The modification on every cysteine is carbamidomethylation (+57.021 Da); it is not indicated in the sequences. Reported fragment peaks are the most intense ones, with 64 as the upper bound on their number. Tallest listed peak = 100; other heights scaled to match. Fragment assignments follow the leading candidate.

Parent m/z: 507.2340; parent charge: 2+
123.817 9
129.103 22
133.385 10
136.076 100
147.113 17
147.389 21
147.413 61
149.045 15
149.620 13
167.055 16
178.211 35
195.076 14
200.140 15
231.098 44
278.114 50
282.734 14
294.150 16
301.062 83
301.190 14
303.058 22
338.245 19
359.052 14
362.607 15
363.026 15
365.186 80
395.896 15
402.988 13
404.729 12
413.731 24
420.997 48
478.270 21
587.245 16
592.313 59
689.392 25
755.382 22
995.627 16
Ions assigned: 147.113 y_1+ +K, 294.150 y_2+ +M(ox), 365.186 y_3+ +A, 478.270 y_4+ +I, 592.313 y_5+ +N, 755.382 y_6+ +Y, 129.103 y_1-H2O+, 301.190 y_3-CH4SO+, 231.098 a_2+, 136.076 imm Y
Call: EEYNIAM(ox)K
Probability correct: 0.99
Not ruled out: -
Modified residues: oxidation on M7; Calculated mass: 1012.4535 Da; Explained intensity: 39%; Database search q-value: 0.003

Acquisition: The study's record names Spodoptera frugiperda and Trichoplusia ni. The sample: strain: High Five; material: cells; extract: tryptic peptides, high pH reversed-phase prefractionated; method: MaxQuant Andromeda peak list, HCD FTMS. Proteins were cut into peptides with trypsin. The software merged each recognised isotope cluster into one peak at charge 1.